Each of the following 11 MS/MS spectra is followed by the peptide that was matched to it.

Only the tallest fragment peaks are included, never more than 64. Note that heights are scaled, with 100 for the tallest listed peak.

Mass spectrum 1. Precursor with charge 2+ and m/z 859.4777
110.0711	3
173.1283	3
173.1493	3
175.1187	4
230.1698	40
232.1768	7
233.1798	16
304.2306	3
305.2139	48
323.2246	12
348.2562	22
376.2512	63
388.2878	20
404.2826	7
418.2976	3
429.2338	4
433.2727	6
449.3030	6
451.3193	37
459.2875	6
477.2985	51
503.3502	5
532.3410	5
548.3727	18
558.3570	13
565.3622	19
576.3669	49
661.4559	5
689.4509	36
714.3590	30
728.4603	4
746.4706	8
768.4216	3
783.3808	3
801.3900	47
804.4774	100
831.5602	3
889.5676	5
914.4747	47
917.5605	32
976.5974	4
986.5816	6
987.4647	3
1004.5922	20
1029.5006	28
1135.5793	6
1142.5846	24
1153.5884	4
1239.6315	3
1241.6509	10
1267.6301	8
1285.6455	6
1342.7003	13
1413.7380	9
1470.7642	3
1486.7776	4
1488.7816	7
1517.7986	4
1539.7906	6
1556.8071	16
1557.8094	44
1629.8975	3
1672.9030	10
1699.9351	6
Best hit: [+304.2071]-ATVLDLSC[+45.9877]NK[+304.2071] - very likely, 90%
Ion assignments: b5 at 804.4774 | b1 at 376.2512 | b2 at 477.2985 | b3 at 576.3669 | cleaved tag at 305.2139 | y5 at 914.4747 | y4 at 801.3900 | y1 at 451.3193 | b4 at 689.4509 | b6 at 917.5605 | y3 at 714.3590 | y6 at 1029.5006 | y7 at 1142.5846 | a1 at 348.2562 | b7 at 1004.5922 | y2 at 565.3622 | a3 at 548.3727 | y9 at 1342.7003 | b3-H2O at 558.3570 | y8 at 1241.6509 | b9 at 1267.6301 | b2-H2O at 459.2875 | a2 at 449.3030 | b7-H2O at 986.5816 | b8-H2O at 1135.5793 | a4 at 661.4559 | a6 at 889.5676 | int(TVLD) at 429.2338 | b8 at 1153.5884 | a7 at 976.5974 | y4-H2O at 783.3808 | a9 at 1239.6315

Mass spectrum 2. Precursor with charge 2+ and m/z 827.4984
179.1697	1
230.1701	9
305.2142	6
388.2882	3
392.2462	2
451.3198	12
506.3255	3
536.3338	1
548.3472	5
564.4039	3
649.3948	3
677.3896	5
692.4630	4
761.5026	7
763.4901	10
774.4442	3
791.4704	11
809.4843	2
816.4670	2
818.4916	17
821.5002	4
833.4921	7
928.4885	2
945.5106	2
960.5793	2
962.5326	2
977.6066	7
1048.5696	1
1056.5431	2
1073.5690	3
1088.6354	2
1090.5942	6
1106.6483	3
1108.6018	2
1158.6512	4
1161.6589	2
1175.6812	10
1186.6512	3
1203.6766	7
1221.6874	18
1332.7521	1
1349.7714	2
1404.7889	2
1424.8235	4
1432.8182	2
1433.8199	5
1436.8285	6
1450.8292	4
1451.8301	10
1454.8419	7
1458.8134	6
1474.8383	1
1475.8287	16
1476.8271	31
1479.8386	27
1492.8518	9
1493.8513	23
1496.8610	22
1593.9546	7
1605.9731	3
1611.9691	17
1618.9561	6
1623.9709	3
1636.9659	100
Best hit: (+304.21)-SREREQIK(+304.21) - near certain, 99%
Ion assignments: parent-H2O 2+ at 818.4916 | y1 at 451.3198 | a7 at 1175.6812 | b4 at 833.4921 | b7 at 1203.6766 | y5 at 977.6066 | b6 at 1090.5942 | cleaved tag at 305.2142 | b3 at 677.3896 | b2 at 548.3472 | y3 at 692.4630 | y4 at 821.5002 | a3 at 649.3948 | y6 at 1106.6483 | b7-NH3 at 1186.6512 | y2 at 564.4039 | b6-NH3 at 1073.5690 | b5 at 962.5326 | b4-NH3 at 816.4670 | y5-NH3 at 960.5793 | b5-NH3 at 945.5106 | y6-H2O at 1088.6354 | b1 at 392.2462

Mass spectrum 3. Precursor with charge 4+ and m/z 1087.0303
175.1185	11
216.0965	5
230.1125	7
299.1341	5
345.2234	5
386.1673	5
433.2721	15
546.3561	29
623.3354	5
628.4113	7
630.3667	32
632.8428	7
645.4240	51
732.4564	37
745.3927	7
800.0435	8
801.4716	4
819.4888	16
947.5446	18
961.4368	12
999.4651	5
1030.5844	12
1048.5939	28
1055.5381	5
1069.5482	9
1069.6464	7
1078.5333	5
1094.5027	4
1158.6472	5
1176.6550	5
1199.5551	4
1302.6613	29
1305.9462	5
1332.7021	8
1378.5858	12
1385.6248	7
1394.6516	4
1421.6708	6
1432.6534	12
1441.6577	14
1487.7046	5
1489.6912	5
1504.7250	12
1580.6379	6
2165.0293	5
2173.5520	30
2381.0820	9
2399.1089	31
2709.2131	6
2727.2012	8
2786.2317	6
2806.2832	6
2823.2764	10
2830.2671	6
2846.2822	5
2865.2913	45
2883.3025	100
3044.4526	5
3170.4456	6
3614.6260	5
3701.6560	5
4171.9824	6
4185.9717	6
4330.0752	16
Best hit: (+304.21)-QLVSSQTQSSIPGGSADSYTSRPSDSDVSLEEDREAVR - very likely, 90%
Ion assignments: b3 at 645.4240 | y27-NH3 at 2865.2913 | b4 at 732.4564 | y5 at 630.3667 | b2 at 546.3561 | y11 at 1302.6613 | b7 at 1048.5939 | b6 at 947.5446 | b5 at 819.4888 | b1 at 433.2721 | y27 2+ at 1441.6577 | y27 3+ at 961.4368 | y27-H2O 2+ at 1432.6534 | y13 at 1504.7250 | b7-H2O at 1030.5844 | y1 at 175.1185 | y21-NH3 at 2381.0820 | y21 3+ at 800.0435 | b10-H2O at 1332.7021 | int(QT) at 230.1125 | y6 at 745.3927 | y3 at 345.2234 | int(PGGS) at 299.1341 | b8 at 1176.6550 | y13-NH3 at 1487.7046 | int(SQ) at 216.0965 | b8-H2O at 1158.6472 | y28-NH3 2+ at 1489.6912 | y21 2+ at 1199.5551 | b5-H2O at 801.4716

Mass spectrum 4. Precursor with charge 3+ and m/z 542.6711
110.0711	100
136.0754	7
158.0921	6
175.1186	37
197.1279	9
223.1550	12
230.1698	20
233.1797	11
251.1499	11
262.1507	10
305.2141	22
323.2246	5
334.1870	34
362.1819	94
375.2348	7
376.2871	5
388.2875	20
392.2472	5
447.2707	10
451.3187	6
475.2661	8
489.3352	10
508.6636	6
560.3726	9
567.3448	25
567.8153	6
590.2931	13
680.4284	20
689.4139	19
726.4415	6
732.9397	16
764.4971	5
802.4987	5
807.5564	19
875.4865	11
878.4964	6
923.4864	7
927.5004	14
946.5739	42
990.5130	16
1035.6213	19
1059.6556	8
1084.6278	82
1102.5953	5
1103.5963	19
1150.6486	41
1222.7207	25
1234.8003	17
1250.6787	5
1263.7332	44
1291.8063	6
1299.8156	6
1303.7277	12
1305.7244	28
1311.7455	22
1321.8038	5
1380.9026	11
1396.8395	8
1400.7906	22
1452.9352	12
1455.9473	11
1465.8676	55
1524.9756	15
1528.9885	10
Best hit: (+304.21)-VYLPNK(+304.21)QR - very likely, 95%
Ion assignments: y5 at 946.5739 | y1 at 175.1186 | y7 at 1222.7207 | b2 at 567.3448 | cleaved tag at 305.2141 | b3 at 680.4284 | y6 at 1059.6556 | imm Y at 136.0754 | y1-NH3 at 158.0921 | b7 2+ at 726.4415 | a1 at 376.2871

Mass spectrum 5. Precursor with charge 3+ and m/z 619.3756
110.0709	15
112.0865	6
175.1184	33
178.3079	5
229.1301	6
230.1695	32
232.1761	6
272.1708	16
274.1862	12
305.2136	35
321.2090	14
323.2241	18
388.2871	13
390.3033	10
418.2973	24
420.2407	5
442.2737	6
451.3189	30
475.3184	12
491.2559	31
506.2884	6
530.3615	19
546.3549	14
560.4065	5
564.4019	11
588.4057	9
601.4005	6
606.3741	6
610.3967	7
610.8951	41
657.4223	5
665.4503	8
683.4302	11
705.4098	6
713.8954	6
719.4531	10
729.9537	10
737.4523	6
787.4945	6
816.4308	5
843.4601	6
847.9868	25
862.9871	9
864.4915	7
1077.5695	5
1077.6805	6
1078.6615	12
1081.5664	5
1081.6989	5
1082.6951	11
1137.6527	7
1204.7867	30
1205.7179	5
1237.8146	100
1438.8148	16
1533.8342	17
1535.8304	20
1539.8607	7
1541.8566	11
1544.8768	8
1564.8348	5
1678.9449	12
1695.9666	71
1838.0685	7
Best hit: (+304.21)-ITSIVK(+304.21)DSSAAR - very likely, 90%
Ion assignments: cleaved tag at 305.2136 | y1 at 175.1184 | y5 at 491.2559 | b1 at 418.2973 | y11 at 1438.8148 | b7 2+ at 683.4302 | b4 at 719.4531 | a1 at 390.3033 | y8 at 1137.6527 | b3 at 606.3741 | imm R-NH3 at 112.0865 | y2-NH3 at 229.1301

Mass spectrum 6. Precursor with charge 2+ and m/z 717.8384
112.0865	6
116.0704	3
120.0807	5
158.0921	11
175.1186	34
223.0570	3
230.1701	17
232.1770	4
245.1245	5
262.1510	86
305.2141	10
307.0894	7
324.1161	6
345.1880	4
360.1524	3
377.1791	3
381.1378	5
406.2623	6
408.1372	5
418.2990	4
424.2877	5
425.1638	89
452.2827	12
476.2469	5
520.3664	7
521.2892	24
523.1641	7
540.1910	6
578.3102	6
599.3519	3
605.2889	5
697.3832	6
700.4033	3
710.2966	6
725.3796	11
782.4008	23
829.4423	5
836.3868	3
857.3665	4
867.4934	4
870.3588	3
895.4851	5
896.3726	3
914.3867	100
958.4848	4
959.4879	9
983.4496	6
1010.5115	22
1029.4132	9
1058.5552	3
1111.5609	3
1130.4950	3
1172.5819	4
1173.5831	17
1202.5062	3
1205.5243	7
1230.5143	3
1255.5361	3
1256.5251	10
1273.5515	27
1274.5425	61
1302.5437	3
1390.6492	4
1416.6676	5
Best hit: [+304.2071]-TDGFGIDTC[+45.9877]R - very likely, 90%
Ion assignments: y8 at 914.3867 | y3 at 425.1638 | y1 at 175.1186 | b2 at 521.2892 | b5 at 782.4008 | b7 at 1010.5115 | b4 at 725.3796 | y1-NH3 at 158.0921 | cleaved tag at 305.2141 | y9 at 1029.4132 | y2-NH3 at 307.0894 | y4-NH3 at 523.1641 | y2 at 324.1161 | b3 at 578.3102 | y4 at 540.1910 | b1 at 406.2623 | imm R-NH3 at 112.0865 | y6 at 710.2966 | a4 at 697.3832 | y3-NH3 at 408.1372 | b6 at 895.4851 | imm F at 120.0807 | y7 at 857.3665 | a6 at 867.4934 | b8 at 1111.5609 | y8-H2O at 896.3726

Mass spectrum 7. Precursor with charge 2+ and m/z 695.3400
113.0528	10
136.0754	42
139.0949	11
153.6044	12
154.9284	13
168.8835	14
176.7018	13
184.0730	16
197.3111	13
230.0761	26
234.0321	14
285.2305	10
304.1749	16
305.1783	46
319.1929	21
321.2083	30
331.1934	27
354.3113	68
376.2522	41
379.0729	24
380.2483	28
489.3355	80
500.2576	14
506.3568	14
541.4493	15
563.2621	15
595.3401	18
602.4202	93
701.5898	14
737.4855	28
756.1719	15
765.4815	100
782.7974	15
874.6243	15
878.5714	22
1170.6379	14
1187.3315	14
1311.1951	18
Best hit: [+304.2071]-ALLYLC[+45.9877]GGDD - very likely, 90%
Ion assignments: b4 at 765.4815 | b3 at 602.4202 | b2 at 489.3355 | imm Y at 136.0754 | b1 at 376.2522 | a4 at 737.4855 | int(GGD) at 230.0761 | int(C[+45.9877]GGD) at 379.0729 | b5 at 878.5714

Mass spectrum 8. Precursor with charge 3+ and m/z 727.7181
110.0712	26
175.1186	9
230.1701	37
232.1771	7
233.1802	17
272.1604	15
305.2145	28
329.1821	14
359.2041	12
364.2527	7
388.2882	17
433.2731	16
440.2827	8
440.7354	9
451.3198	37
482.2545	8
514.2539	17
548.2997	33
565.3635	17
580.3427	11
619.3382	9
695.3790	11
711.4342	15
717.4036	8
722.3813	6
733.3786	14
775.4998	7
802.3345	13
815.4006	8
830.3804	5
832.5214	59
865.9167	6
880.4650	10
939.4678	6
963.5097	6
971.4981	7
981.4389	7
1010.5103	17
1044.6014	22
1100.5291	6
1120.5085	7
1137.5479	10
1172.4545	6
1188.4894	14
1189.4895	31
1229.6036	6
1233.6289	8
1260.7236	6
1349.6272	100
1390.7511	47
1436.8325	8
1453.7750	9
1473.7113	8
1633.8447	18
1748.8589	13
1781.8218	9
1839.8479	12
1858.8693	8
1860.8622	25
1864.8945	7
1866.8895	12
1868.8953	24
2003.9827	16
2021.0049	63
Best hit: [+304.2071]-QDANC[+45.9877]VRPDGPLNK[+304.2071] - very likely, 90%
Ion assignments: b9 at 1349.6272 | y5 at 832.5214 | y1 at 451.3198 | b2 at 548.2997 | cleaved tag at 305.2145 | y7 at 1044.6014 | y12 at 1633.8447 | y2 at 565.3635 | b1 at 433.2731 | b4 at 733.3786 | b7 at 1137.5479 | b3 at 619.3382 | b6 at 981.4389 | y4 at 775.4998 | b13 2+ at 865.9167

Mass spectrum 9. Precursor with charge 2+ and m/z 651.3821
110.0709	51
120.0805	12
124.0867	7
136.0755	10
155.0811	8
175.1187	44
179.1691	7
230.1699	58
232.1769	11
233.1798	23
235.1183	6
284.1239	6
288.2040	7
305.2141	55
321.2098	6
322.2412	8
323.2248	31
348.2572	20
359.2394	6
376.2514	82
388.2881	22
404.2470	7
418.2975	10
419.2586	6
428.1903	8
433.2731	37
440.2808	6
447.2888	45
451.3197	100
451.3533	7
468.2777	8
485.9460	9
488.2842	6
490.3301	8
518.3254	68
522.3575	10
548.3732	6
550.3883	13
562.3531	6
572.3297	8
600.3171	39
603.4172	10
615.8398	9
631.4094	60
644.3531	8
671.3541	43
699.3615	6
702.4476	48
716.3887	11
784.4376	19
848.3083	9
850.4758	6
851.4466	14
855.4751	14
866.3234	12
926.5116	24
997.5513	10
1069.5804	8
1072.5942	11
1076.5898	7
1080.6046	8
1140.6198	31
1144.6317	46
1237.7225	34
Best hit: [+304.2071]-AAALAC[+45.9877]K[+304.2071] - very likely, 90%
Ion assignments: y1 at 451.3197 | b1 at 376.2514 | b3 at 518.3254 | b4 at 631.4094 | cleaved tag at 305.2141 | b5 at 702.4476 | b2 at 447.2888 | y3 at 671.3541 | y2 at 600.3171 | y6 at 926.5116 | a1 at 348.2572 | y4 at 784.4376 | b6 at 851.4466 | y5 at 855.4751 | a4 at 603.4172 | a3 at 490.3301

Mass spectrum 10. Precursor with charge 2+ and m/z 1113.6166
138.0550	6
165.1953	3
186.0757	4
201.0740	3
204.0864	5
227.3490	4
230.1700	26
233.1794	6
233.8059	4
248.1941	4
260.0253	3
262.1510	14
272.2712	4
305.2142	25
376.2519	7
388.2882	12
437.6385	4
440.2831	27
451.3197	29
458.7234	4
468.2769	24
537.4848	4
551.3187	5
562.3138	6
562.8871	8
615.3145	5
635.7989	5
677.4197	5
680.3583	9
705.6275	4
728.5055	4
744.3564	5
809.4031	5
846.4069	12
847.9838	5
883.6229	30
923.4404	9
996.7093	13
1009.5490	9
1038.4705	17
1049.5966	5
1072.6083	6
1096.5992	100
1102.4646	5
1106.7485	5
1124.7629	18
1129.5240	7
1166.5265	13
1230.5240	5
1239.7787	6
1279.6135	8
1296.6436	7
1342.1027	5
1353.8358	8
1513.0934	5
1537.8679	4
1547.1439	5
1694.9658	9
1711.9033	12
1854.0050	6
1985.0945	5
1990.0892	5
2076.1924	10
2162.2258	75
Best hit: (+304.21)-YM(+15.99)EENDQLK(+304.21)K(+304.21) - near certain, 99%
Ion assignments: y2 at 883.6229 | y1 at 451.3197 | a1 at 440.2831 | cleaved tag at 305.2142 | b1 at 468.2769 | y4 at 1124.7629 | b6-CH4SO at 1038.4705 | b7-CH4SO at 1166.5265 | y3 at 996.7093 | b9-CH4SO at 1711.9033 | y9-CH4SO at 1694.9658 | b5-CH4SO at 923.4404 | b3-CH4SO at 680.3583 | y6 at 1353.8358 | b8-CH4SO at 1279.6135 | y5 at 1239.7787 | b4-CH4SO at 809.4031 | b3 at 744.3564 | y4-H2O at 1106.7485 | b6 at 1102.4646 | b7 at 1230.5240 | y6 2+ at 677.4197 | b2 at 615.3145

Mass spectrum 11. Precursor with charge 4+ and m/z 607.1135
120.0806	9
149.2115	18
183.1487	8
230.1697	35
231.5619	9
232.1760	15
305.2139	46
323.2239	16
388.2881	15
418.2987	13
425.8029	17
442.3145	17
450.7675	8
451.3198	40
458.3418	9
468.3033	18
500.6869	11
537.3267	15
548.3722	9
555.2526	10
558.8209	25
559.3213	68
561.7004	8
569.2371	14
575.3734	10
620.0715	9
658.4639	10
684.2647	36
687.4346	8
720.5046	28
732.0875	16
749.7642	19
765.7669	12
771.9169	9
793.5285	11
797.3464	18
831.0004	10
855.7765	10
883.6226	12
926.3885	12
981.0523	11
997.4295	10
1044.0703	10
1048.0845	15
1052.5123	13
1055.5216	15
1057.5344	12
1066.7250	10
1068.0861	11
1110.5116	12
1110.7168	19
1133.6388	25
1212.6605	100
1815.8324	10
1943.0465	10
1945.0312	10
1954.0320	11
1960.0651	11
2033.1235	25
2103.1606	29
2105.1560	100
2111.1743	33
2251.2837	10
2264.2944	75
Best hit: [+304.2071]-C[+45.9877]DDLEALK[+304.2071]K[+304.2071]K[+304.2071] - very likely, 90%
Ion assignments: cleaved tag at 305.2139 | y1 at 451.3198 | b3 at 684.2647 | b4 at 797.3464 | y2 2+ at 442.3145 | b2 at 569.2371 | b7 at 1110.5116 | b5 at 926.3885 | y2 at 883.6226 | y5 3+ at 500.6869 | b6 at 997.4295 | y3 2+ at 658.4639 | b8 2+ at 771.9169

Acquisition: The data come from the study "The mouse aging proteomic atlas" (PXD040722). Sampled organism(s): Mus musculus. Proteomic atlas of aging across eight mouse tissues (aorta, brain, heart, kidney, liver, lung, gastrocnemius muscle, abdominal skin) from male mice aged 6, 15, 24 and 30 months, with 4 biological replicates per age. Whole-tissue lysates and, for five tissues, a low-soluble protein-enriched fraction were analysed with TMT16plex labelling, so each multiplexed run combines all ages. The digest was prepared with trypsin. Instrument for these spectra: Orbitrap Fusion Lumos.